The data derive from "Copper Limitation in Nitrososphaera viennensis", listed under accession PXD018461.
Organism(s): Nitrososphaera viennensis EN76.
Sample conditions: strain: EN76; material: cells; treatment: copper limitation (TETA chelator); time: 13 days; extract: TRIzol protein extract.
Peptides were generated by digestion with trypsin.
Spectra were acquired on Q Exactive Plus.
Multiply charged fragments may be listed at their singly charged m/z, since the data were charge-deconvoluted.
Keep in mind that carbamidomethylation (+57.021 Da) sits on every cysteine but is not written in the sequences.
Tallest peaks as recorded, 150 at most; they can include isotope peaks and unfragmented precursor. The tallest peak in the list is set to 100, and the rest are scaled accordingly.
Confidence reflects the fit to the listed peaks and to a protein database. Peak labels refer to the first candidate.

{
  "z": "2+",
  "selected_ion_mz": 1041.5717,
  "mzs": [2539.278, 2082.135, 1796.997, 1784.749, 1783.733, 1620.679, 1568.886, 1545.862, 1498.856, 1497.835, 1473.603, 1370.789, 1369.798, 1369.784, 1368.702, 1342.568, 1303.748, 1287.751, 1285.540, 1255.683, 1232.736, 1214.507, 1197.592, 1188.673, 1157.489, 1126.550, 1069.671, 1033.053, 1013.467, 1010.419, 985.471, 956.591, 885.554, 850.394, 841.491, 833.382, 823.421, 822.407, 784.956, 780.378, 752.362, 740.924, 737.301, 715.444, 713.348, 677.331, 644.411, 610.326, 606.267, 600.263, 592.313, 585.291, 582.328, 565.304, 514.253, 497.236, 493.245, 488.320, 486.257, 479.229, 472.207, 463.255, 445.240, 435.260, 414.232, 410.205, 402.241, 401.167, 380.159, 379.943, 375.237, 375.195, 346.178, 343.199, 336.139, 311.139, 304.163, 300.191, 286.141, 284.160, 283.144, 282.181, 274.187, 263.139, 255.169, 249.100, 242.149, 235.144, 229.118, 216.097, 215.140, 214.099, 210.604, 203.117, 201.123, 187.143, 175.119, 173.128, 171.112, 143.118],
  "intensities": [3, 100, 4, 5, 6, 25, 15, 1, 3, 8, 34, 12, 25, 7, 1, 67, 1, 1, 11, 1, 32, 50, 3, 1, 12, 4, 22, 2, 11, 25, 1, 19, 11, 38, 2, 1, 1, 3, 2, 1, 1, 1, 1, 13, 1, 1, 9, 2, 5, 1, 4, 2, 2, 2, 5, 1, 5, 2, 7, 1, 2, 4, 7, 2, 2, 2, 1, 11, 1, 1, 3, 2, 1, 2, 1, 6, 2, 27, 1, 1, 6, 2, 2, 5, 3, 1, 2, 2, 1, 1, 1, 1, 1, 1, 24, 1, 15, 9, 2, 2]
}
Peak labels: 175.119 (y1 +R); 274.187 (y2 +V); 375.237 (y3 +T); 488.320 (y4 +L); 644.411 (y6 +GV); 715.444 (y7 +A); 885.554 (y8 +K(+42.01)); 956.591 (y9 +A); 1069.671 (y10 +L); 1232.736 (y11 +Y); 1369.798 (y12 +H); 1497.835 (y13 +Q); 1568.886 (y14 +A); 784.956 (y14^2); 841.491 (y15^2 +I); 1796.997 (y16 +D); 171.112 (b2 +GI); 286.141 (b3 +D); 401.167 (b4 +D); 514.253 (b5 +I); 585.291 (b6 +A); 713.348 (b7 +Q); 850.394 (b8 +H); 1013.467 (b9 +Y); 1126.550 (b10 +L); 1197.592 (b11 +A); 740.924 (y13-NH3^2); 833.382 (b8-NH3); 143.118 (a2); 486.257 (a5); 822.407 (a8); 985.471 (a9); 1033.053 (prec-NH3^2); 2082.135 (prec)
Leading candidate: GIDDIAQHYLAK(+42.01)AGVLTVR
Reliability: 90%
Mods: acetylation on K12 | Calculated mass: 2081.1269 Da | Share of listed intensity explained: 47% | Bond coverage: 16 of 18 | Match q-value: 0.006 | Taxon: Nitrososphaera viennensis